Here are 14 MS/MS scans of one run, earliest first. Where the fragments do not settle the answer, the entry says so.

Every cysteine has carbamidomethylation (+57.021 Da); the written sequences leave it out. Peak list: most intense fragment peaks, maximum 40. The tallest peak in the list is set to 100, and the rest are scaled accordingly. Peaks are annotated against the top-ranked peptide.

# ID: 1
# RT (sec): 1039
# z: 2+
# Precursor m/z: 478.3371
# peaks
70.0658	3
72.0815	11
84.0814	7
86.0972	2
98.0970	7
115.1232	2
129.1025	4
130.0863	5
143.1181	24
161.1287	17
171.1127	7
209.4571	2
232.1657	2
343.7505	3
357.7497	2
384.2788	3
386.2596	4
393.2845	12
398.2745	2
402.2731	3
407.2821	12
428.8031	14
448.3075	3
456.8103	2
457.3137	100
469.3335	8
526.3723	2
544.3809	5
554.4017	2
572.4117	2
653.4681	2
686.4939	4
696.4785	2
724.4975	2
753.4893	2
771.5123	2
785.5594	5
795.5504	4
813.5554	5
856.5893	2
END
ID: no reliable match
Precursor neutral mass: 954.660 Da

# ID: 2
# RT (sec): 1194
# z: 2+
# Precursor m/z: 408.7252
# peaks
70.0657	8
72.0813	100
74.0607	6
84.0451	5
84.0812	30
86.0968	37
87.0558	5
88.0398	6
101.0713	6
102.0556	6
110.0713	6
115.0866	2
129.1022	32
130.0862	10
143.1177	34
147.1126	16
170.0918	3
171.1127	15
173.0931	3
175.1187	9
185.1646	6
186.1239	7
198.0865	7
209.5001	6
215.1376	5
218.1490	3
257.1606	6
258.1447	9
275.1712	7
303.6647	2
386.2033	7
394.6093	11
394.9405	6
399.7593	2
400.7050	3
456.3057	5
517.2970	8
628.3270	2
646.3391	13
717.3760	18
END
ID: none found
Precursor neutral mass: 815.436 Da

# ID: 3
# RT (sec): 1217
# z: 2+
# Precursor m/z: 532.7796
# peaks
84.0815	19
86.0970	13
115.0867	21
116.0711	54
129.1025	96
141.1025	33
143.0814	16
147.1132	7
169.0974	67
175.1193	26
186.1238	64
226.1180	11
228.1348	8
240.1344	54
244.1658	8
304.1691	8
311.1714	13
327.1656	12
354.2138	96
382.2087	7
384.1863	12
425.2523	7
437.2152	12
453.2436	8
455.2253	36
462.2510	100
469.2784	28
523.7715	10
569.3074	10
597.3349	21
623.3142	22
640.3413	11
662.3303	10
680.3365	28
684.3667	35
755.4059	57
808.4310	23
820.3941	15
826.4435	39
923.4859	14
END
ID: not identified
Precursor neutral mass: 1063.545 Da

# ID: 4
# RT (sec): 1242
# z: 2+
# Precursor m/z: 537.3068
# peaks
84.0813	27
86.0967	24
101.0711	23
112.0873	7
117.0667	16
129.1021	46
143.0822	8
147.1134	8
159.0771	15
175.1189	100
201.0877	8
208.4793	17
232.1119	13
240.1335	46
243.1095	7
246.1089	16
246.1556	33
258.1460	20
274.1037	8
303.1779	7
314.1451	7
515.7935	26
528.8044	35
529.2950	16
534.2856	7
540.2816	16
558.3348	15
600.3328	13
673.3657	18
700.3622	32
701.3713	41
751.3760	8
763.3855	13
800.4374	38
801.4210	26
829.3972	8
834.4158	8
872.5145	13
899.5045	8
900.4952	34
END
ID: no peptide assigned
Precursor neutral mass: 1072.599 Da

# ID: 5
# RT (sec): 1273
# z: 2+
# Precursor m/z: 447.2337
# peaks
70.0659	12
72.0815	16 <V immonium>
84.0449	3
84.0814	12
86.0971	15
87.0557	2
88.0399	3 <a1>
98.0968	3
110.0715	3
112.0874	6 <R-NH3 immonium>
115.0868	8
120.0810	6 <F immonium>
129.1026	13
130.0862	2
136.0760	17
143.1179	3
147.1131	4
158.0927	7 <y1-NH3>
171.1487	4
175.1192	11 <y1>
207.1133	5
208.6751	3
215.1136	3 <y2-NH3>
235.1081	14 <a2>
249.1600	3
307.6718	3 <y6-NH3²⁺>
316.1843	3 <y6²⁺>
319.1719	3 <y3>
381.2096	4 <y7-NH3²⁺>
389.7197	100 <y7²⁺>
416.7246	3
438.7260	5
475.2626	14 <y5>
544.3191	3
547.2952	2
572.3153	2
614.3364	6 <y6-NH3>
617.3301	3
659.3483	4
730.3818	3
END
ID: DFRGVSGR
Match probability: 0.90
Precursor mass error: +1.5 ppm
Precursor neutral mass: 892.453 Da
Stretches of unproven order: G4-V5, S6-G7

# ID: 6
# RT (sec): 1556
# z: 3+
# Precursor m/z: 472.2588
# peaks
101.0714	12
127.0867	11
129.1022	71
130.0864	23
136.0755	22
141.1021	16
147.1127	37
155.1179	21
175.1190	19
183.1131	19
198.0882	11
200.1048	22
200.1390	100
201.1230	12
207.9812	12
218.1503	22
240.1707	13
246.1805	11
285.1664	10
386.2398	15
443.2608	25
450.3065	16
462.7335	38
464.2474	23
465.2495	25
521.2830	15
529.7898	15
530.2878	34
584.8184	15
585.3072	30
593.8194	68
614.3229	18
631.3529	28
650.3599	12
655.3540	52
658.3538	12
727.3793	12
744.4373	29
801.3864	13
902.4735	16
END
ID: none found
Precursor neutral mass: 1413.755 Da

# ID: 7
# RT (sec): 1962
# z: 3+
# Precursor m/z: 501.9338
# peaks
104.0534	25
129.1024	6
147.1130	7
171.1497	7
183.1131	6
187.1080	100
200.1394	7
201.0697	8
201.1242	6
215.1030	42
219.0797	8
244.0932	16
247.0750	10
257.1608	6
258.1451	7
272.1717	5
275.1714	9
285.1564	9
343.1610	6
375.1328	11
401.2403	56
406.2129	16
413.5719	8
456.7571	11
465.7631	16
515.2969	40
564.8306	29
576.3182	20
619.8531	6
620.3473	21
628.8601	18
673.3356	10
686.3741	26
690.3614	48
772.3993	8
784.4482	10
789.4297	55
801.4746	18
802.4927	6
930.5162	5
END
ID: no reliable match
Precursor neutral mass: 1502.780 Da

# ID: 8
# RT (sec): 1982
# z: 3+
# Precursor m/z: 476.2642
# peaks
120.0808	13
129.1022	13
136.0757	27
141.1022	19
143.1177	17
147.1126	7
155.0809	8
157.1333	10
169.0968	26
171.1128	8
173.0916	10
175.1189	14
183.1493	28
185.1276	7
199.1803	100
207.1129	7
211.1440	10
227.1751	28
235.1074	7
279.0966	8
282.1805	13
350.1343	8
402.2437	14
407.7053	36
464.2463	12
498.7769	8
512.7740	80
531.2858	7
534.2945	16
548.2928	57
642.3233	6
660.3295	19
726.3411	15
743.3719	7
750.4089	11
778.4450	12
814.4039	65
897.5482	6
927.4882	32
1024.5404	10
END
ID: none found
Precursor neutral mass: 1425.771 Da

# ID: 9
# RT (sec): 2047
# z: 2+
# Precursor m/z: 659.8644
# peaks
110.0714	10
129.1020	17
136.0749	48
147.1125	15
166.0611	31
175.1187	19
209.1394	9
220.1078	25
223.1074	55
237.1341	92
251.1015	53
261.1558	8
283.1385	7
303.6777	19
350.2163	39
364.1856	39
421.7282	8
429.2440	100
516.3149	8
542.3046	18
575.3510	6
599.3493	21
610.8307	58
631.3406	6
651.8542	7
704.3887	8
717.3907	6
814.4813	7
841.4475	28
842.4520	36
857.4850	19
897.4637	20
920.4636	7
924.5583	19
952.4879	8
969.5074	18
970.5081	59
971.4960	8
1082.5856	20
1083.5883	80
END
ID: unidentified
Precursor neutral mass: 1317.714 Da

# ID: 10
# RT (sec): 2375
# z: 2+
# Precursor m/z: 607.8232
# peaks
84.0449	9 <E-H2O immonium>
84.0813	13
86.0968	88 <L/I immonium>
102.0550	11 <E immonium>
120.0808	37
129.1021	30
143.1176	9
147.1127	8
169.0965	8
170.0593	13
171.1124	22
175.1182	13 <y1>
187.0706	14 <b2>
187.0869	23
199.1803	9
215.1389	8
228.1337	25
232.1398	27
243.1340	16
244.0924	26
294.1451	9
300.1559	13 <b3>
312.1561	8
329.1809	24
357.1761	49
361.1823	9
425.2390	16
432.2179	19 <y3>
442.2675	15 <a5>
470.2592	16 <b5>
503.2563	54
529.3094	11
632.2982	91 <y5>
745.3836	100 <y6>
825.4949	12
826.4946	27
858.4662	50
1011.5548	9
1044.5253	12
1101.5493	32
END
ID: DALVAIAEQER
Match probability: 0.85
Precursor mass error: +1.3 ppm
Precursor neutral mass: 1213.632 Da
Stretches of unproven order: D1-A2, V4-A5, A7-E8, Q9-E10

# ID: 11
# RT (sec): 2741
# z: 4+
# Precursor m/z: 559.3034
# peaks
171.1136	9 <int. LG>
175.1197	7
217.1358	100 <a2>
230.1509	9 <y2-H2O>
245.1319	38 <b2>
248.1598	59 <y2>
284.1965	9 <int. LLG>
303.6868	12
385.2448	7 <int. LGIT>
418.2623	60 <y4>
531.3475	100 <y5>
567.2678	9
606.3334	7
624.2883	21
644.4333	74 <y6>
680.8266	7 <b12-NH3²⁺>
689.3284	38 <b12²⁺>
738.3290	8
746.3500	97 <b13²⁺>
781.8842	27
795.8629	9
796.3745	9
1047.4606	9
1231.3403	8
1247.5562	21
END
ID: MIAEDKRPASYDNVLLGITK
Match probability: 0.90
Precursor mass error: +3.1 ppm
Precursor neutral mass: 2233.184 Da
Stretches of unproven order: M1-I2, A3-D12, G17-I18, T19-K20

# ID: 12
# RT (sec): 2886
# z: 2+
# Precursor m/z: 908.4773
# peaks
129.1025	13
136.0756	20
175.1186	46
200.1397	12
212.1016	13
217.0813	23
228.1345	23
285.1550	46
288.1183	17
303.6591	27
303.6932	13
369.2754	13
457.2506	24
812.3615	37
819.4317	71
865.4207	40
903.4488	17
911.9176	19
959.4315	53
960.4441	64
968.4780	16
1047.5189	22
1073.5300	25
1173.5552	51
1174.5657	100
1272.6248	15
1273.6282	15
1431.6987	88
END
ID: unassigned
Precursor neutral mass: 1814.940 Da

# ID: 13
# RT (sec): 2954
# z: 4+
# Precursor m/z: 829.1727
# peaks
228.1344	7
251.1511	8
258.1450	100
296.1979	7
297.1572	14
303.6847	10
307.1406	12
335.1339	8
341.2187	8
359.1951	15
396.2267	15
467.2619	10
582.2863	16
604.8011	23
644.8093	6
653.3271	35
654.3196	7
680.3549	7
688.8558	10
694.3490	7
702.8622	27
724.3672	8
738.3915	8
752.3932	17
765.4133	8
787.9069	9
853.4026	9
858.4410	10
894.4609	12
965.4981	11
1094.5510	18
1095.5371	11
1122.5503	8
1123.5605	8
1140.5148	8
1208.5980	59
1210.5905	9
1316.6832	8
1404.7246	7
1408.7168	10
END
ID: none found
Precursor neutral mass: 3312.662 Da

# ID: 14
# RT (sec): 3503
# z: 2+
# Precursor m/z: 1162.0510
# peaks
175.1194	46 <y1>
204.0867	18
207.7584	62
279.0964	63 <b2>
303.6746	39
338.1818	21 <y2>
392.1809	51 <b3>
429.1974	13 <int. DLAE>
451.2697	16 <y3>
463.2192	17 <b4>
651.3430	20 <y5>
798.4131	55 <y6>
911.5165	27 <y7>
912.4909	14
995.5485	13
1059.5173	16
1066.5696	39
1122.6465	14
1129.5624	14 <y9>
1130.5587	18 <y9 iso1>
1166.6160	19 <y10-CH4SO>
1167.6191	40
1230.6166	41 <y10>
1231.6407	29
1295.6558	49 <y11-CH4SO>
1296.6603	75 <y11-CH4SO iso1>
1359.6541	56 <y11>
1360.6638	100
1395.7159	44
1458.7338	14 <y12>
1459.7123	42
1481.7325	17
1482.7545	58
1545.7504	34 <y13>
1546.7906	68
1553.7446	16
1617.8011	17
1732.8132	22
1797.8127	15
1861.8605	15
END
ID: YDLAEDASVETAM[Oxidation]IFAELYR
Match probability: 0.99
Precursor mass error: +6.4 ppm
Precursor neutral mass: 2322.087 Da
Stretches of unproven order: Y1-D2, E5-A7, A12-M13, A16-E17

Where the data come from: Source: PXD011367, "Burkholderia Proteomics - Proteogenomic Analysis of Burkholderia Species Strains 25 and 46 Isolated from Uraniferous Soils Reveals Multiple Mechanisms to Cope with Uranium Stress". The specimen is from Burkholderia sp. H5.7(2011). Experimental condition: strain: SRS-46; genome: SAMN08567954; material: cells; treatment: uranyl nitrate; dose: 1000 µM uranium; time: 1 day; medium: 4 M medium with 0.04% yeast extract. enzyme=trypsin. Data acquired on Q Exactive.